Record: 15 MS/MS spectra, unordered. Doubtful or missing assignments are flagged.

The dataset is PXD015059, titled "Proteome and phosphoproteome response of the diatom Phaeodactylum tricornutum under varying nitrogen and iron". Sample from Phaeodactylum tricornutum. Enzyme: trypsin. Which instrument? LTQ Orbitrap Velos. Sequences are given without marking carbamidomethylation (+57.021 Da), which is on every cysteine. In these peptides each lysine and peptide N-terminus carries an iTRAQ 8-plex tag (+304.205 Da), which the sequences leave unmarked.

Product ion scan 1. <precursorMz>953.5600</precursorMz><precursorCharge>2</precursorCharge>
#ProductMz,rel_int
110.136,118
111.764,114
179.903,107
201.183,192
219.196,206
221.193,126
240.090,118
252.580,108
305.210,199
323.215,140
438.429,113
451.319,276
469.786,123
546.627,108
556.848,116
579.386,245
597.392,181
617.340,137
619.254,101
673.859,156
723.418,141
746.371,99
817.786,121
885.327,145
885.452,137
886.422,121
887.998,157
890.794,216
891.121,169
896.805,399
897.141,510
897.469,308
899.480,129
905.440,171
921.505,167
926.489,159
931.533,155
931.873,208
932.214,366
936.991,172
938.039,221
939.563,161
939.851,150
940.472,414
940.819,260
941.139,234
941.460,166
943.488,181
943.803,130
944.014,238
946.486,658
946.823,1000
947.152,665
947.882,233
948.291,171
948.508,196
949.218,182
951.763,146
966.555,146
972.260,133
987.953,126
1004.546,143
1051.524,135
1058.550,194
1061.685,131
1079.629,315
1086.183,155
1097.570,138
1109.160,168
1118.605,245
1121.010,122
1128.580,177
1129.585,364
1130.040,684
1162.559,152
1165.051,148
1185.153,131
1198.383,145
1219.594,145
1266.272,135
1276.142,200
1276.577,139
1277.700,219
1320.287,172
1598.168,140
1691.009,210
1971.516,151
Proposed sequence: none found

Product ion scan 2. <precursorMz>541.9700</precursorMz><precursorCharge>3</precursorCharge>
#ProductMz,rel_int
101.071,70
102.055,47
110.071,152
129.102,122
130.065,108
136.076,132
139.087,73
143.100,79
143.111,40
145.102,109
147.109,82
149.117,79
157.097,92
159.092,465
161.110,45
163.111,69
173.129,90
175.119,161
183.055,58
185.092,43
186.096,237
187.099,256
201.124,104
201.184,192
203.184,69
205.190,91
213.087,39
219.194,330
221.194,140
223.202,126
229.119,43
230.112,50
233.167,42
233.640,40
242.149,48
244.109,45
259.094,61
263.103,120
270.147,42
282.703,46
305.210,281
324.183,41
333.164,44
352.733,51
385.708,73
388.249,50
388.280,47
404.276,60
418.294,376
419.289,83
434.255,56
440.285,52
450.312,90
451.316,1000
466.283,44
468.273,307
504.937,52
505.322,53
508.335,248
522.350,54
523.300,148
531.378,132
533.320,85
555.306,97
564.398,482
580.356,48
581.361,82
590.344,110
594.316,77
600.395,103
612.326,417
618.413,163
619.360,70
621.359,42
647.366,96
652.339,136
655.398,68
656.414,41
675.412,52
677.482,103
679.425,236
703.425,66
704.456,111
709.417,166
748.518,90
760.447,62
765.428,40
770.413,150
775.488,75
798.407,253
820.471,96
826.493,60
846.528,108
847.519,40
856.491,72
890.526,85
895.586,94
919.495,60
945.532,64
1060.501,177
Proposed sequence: YSGWFDLK
Reliability: strong, 95%
Not ruled out: -
Formula: C64[13C]14H114N16[15N]2O19
Explained intensity: 35%
Ion assignments:
136.076  imm Y
159.092  imm W
282.703  y2^2+
305.210  whole tag
451.316  y1
468.273  b1
555.306  b2
564.398  y2
594.316  b3-18
612.326  b3
679.425  y3
770.413  a4
798.407  b4
826.493  y4
1060.501  b6

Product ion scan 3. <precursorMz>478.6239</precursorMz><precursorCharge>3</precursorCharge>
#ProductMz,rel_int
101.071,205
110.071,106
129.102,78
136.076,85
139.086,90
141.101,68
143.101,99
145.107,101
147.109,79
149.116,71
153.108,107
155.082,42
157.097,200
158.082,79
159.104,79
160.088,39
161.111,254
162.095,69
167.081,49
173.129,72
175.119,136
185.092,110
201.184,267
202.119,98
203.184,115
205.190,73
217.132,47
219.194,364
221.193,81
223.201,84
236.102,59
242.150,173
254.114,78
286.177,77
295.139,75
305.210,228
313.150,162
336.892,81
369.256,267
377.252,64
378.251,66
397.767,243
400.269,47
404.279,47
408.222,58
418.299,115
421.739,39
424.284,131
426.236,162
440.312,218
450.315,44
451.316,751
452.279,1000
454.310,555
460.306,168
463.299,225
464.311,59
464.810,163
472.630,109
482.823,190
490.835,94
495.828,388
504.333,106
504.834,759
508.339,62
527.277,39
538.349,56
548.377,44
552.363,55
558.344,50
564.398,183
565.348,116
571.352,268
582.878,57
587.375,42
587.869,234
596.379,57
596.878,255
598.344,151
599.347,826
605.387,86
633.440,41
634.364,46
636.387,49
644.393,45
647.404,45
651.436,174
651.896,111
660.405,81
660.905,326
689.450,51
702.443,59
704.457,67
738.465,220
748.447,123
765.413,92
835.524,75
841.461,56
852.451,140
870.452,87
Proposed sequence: FFPSSIK
Reliability: strong, 95%
Not ruled out: -
Formula: C55[13C]14H108N14[15N]2O16
Explained intensity: 28%
Ion assignments:
305.210  whole tag
424.284  a1
451.316  y1
452.279  b1
564.398  y2
571.352  a2
599.347  b2
651.436  y3
738.465  y4
765.413  b4-18
835.524  y5
852.451  b5-18
870.452  b5

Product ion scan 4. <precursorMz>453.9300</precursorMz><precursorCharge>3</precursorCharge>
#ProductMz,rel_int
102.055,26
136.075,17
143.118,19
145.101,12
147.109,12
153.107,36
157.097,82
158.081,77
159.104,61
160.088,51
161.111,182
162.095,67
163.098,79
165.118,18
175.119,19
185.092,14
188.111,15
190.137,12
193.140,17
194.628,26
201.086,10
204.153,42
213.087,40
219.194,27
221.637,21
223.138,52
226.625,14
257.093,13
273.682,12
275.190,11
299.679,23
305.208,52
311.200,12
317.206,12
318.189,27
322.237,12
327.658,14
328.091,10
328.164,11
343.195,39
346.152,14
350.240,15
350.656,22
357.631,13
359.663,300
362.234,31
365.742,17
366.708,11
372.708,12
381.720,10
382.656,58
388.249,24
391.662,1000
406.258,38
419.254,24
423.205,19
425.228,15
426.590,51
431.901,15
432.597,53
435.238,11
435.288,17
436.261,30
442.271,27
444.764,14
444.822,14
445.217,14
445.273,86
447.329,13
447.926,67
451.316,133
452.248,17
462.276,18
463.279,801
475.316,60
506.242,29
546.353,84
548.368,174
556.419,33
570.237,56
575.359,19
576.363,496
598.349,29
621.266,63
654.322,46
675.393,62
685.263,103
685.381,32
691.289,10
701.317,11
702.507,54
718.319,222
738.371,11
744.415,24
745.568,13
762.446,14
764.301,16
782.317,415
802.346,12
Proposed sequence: GLAESM(+15.99)K
Reliability: moderate, 75%
Not ruled out: -
Ion assignments:
102.055  imm E
299.679  y2^2+
343.195  y3^2+
362.234  b1
432.597  precursor-64^3+
447.926  precursor-18^3+
451.316  y1
475.316  b2
546.353  b3
598.349  y2
675.393  b4
685.381  y3
744.415  b5-18

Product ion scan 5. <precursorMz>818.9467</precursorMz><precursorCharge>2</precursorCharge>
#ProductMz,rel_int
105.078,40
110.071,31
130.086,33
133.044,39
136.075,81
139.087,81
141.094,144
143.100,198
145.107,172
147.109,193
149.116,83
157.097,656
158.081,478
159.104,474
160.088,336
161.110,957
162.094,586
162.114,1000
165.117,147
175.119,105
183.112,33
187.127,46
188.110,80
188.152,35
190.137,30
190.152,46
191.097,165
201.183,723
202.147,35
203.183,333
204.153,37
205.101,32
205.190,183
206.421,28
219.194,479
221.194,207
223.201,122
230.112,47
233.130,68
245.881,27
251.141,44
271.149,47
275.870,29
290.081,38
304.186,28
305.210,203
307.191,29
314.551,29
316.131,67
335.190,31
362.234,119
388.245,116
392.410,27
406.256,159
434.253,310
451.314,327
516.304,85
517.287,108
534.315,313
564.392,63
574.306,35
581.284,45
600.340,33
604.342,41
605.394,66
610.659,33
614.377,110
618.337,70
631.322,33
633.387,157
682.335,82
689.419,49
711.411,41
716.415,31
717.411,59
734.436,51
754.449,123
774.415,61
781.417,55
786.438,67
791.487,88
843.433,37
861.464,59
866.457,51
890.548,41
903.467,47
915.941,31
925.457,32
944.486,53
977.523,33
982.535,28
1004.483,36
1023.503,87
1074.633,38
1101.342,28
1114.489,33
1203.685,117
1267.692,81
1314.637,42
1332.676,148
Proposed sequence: TQVTCEYK
Reliability: moderate, 75%
Not ruled out: -
Ion assignments:
136.075  imm Y
305.210  whole tag
406.256  b1
451.314  y1
516.304  b2-18
517.287  b2-17
534.315  b2
605.394  a3
614.377  y2
633.387  b3
716.415  b4-18
717.411  b4-17
734.436  b4
903.467  y4
1004.483  y5
1023.503  b6

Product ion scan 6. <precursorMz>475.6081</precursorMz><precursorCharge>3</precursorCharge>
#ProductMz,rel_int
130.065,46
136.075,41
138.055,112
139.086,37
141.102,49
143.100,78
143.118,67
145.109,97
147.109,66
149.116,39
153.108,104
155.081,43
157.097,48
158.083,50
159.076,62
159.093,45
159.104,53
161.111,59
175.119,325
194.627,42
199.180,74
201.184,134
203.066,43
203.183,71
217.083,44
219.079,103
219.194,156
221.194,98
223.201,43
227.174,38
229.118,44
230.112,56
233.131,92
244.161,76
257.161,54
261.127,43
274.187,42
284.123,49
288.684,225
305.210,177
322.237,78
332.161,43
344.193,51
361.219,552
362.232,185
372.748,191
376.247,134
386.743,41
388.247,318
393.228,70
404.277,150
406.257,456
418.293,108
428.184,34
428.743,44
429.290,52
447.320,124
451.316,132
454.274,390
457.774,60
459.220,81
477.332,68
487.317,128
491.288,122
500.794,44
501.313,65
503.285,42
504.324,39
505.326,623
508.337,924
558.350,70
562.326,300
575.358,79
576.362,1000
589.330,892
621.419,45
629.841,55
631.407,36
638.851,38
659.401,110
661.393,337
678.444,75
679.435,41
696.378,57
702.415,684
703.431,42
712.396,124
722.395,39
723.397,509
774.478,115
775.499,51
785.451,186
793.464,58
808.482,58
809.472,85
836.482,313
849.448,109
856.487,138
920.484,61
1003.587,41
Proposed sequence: TVAM(+15.99)LIDSVR
Reliability: very strong, 98%
Not ruled out: -
Formula: C54[13C]7H109N16[15N]O19S
Explained intensity: 53%
Ion assignments:
175.119  y1
199.180  internal LI-28
203.066  internal DS
219.079  internal AM(+15.99)
227.174  internal LI
229.118  internal ID
230.112  y4-17^2+
233.131  internal M(+15.99)L-28
257.161  y2-17
261.127  internal M(+15.99)L
274.187  y2
305.210  whole tag
332.161  internal AM(+15.99)L
344.193  y3-17
361.219  y3
406.257  b1
454.274  precursor-64^3+
459.220  y4-17
477.332  a2
487.317  b2-18
505.326  b2
558.350  b3-18
576.362  b3
589.330  y5
659.401  b4-64
702.415  y6
723.397  b4
785.451  y7-64
836.482  b5
849.448  y7
856.487  y8-64
920.484  y8

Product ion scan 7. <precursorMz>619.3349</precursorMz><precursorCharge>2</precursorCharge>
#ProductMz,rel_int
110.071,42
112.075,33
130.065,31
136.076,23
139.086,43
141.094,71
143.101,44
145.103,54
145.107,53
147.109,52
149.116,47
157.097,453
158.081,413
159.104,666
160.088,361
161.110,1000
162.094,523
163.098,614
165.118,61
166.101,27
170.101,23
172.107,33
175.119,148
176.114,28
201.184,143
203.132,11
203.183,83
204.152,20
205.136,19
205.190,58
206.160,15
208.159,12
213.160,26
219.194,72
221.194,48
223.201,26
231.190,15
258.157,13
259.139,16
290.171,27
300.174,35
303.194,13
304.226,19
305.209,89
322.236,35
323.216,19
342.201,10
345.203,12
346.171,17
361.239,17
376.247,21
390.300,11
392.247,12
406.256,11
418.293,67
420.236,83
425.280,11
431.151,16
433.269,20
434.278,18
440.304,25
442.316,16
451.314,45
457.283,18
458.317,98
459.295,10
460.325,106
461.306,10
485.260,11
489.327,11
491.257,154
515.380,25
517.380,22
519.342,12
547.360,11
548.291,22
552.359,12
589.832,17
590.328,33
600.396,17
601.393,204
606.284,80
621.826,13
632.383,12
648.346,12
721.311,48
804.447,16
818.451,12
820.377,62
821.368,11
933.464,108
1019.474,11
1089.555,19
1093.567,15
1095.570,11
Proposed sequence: IVDDGASTR
Reliability: strong, 90%
Not ruled out: -
Formula: C44[13C]7H88N15[15N]O19
Explained intensity: 9%
Ion assignments:
175.119  y1
258.157  y2-18
259.139  y2-17
346.171  y3-17
390.300  a1
418.293  b1
491.257  y5
606.284  y6
721.311  y7
804.447  b5
820.377  y8

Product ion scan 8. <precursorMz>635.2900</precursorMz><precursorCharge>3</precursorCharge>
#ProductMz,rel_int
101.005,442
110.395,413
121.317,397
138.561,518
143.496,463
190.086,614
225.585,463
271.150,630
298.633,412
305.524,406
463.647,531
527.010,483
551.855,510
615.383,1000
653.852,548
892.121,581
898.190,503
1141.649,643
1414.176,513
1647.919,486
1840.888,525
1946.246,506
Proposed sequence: unassigned

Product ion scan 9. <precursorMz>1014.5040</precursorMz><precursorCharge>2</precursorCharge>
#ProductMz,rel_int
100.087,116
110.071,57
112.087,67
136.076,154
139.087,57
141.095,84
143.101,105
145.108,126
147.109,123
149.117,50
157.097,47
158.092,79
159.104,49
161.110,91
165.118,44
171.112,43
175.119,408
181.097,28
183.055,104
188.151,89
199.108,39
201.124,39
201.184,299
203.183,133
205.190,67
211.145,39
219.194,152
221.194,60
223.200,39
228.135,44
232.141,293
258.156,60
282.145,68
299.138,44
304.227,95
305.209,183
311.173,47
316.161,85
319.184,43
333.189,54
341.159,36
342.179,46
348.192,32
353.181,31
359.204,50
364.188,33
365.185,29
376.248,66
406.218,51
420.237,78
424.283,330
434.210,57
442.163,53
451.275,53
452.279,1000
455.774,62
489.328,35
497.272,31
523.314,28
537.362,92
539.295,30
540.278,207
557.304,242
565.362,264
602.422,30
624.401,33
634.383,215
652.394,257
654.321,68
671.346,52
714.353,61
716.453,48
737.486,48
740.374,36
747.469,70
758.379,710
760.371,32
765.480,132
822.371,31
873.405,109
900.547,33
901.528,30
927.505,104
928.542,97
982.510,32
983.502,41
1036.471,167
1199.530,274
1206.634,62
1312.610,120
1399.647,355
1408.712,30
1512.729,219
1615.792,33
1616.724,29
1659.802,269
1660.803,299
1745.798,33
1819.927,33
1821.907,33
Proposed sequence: FISIYYDSNPTTM(+15.99)R
Reliability: moderate, 75%
Not ruled out: -
Ion assignments:
112.087  imm R-17
136.076  imm Y
158.092  y1-17
175.119  y1
258.156  y2-64
305.209  whole tag
359.204  y3-64
364.188  internal SIY
424.283  a1
452.279  b1
537.362  a2
557.304  y5-64
565.362  b2
624.401  a3
634.383  b3-18
652.394  b3
671.346  y6-64
737.486  a4
747.469  b4-18
758.379  y7-64
765.480  b4
822.371  y7
873.405  y8-64
900.547  a5
928.542  b5
982.510  precursor-64^2+
1036.471  y9-64
1199.530  y10-64
1206.634  b7
1312.610  y11-64
1399.647  y12-64
1512.729  y13-64

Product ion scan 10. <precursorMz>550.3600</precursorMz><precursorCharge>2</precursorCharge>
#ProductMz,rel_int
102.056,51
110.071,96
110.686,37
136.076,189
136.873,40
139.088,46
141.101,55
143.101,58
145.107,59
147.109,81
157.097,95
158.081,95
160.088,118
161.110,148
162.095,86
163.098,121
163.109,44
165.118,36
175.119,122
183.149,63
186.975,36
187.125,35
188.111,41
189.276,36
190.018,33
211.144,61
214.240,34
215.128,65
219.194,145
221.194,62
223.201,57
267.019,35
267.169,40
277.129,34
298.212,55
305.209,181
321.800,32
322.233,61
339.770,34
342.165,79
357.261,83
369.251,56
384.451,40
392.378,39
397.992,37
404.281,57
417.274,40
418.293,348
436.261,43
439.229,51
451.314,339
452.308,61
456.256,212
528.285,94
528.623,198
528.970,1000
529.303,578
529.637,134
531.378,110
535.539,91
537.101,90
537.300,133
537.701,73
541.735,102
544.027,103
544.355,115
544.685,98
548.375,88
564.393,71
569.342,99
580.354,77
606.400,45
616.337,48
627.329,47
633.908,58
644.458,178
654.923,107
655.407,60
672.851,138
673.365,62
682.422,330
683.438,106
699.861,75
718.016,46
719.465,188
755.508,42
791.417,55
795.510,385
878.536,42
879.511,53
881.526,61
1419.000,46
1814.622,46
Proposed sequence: none found

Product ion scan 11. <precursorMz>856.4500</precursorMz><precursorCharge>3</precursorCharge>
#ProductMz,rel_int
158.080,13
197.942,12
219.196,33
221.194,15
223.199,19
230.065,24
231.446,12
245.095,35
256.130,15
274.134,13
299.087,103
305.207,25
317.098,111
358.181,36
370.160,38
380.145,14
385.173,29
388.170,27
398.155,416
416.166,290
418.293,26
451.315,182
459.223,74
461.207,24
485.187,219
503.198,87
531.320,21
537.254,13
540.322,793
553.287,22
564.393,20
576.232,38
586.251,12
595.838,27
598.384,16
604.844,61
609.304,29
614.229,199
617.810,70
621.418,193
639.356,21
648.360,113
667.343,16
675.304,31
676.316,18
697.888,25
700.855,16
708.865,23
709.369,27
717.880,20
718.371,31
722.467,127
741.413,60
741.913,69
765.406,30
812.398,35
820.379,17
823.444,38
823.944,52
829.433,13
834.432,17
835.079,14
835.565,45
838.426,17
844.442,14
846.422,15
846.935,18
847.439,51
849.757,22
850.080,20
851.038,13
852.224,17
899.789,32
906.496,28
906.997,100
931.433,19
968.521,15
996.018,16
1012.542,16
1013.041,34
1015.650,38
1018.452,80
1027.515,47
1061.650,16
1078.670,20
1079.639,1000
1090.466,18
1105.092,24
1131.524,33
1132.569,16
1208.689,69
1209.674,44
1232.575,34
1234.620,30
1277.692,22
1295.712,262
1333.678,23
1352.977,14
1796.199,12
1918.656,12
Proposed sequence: not identified

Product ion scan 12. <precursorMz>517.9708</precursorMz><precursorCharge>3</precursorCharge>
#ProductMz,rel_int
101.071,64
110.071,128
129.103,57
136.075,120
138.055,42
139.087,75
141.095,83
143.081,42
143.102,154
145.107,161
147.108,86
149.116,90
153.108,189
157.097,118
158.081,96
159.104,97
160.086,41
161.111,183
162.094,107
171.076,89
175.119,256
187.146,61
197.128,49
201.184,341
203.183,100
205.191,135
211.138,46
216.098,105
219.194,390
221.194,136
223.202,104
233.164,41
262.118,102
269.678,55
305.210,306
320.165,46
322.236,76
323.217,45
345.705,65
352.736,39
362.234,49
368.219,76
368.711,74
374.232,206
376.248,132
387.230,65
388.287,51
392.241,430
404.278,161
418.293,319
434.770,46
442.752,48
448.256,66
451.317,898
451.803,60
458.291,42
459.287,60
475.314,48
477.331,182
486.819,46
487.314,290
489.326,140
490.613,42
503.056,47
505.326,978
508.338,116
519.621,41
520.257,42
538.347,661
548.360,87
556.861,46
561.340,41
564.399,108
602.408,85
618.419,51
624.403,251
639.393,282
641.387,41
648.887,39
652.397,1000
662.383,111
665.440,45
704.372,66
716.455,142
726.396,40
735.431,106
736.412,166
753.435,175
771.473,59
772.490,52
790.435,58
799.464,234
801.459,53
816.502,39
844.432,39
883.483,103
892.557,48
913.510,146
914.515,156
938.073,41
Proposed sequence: SLFFNTSK
Reliability: strong, 95%
Not ruled out: -
Formula: C58[13C]14H114N16[15N]2O19
Explained intensity: 49%
Ion assignments:
216.098  internal NT
262.118  internal FN
269.678  y2^2+
305.210  whole tag
368.219  y4-18^2+
368.711  y4-17^2+
392.241  b1
451.317  y1
477.331  a2
487.314  b2-18
505.326  b2
538.347  y2
624.403  a3
639.393  y3
652.397  b3
735.431  y4-18
736.412  y4-17
753.435  y4
771.473  a4
799.464  b4
883.483  y5-17
913.510  b5
914.515  b5 13C

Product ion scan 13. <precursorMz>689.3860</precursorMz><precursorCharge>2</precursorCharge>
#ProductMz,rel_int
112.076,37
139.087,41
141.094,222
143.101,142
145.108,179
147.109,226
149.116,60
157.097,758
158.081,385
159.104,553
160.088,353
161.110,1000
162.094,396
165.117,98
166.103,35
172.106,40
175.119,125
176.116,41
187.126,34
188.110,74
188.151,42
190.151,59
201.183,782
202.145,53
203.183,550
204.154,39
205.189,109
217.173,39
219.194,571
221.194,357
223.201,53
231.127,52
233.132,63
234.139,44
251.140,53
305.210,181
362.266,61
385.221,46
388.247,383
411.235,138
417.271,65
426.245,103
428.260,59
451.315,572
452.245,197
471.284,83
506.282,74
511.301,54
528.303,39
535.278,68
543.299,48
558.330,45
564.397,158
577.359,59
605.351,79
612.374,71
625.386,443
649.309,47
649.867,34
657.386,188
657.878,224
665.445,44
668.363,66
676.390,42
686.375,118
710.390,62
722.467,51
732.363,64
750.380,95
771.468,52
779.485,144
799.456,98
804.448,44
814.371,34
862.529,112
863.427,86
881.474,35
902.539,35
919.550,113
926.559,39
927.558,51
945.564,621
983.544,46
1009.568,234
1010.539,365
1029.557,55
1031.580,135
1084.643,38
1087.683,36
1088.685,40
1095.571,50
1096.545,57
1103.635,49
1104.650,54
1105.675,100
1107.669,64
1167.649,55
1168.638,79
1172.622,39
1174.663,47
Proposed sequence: M(+15.99)M(+15.99)GGTIK
Reliability: strong, 90%
Not ruled out: -
Formula: C44[13C]14H104N14[15N]2O17S2
Explained intensity: 12%
Ion assignments:
305.210  whole tag
451.315  y1
452.245  b1
535.278  b2-64
564.397  y2
657.386  precursor-64^2+
665.445  y3
722.467  y4
779.485  y5
814.371  b5
862.529  y6-64

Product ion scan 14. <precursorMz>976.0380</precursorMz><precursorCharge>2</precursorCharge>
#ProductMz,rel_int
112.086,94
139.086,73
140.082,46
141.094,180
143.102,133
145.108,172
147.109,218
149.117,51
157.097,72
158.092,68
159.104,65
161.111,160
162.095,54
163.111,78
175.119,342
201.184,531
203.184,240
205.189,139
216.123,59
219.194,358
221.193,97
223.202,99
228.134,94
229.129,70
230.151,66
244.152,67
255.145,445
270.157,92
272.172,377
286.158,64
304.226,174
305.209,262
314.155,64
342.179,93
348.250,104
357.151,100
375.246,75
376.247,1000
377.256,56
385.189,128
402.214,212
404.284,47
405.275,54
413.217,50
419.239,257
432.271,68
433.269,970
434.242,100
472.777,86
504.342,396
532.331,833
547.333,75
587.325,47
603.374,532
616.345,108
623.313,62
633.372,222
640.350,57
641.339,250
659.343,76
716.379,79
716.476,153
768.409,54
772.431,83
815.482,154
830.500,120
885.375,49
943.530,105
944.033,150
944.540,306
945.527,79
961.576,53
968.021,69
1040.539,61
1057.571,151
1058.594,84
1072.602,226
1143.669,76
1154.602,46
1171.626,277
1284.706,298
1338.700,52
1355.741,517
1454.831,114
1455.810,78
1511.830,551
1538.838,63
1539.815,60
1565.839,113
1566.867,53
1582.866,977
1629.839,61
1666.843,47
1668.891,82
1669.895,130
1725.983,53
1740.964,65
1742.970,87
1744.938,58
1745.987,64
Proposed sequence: AGVALNNQVM(+15.99)TIFPR
Reliability: very strong, 99%
Not ruled out: -
Formula: C79[13C]7H143N24[15N]O24S
Explained intensity: 52%
Ion assignments:
112.086  imm R-17
158.092  y1-17
175.119  y1
228.134  internal GVA
255.145  y2-17
272.172  y2
305.209  whole tag
348.250  a1
357.151  internal NNQ
376.247  b1
402.214  y3-17
405.275  a2
419.239  y3
433.269  b2
504.342  a3
532.331  b3
603.374  b4
616.345  y5-17
633.372  y5
830.500  b6
943.530  y8-64
944.033  precursor-64^2+
944.540  b7
1057.571  y9-64
1072.602  b8
1284.706  y11-64
1355.741  y12-64
1511.830  y14-64

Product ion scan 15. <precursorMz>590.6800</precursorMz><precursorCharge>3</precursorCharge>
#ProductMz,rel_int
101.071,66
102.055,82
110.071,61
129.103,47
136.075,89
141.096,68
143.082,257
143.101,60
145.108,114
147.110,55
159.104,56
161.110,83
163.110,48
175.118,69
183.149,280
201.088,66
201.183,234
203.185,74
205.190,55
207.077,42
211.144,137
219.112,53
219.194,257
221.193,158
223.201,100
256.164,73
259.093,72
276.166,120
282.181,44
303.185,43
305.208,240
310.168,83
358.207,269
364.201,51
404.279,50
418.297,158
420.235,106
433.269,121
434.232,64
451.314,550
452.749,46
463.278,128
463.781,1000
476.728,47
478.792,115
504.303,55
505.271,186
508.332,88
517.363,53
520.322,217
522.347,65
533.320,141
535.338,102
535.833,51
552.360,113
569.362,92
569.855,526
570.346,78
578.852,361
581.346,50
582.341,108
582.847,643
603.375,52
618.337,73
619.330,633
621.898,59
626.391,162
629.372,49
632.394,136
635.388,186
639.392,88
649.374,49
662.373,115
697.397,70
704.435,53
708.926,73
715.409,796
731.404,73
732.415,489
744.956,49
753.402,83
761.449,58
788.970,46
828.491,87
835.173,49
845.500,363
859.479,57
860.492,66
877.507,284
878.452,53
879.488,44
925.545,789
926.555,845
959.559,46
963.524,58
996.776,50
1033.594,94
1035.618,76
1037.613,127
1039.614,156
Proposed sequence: QADILPLPLAATSR
Reliability: strong, 90%
Not ruled out: -
Formula: C72[13C]7H136N21[15N]O23
Explained intensity: 34%
Ion assignments:
101.071  imm Q
175.118  y1
256.164  internal LAA
282.181  internal PLA
358.207  y7^2+
433.269  b1
434.232  y4
463.278  y9^2+
504.303  b2
505.271  y5
619.330  b3
697.397  y7-18
715.409  y7
732.415  b4
828.491  y8
845.500  b5
925.545  y9
926.555  y9 13C
1037.613  b7-18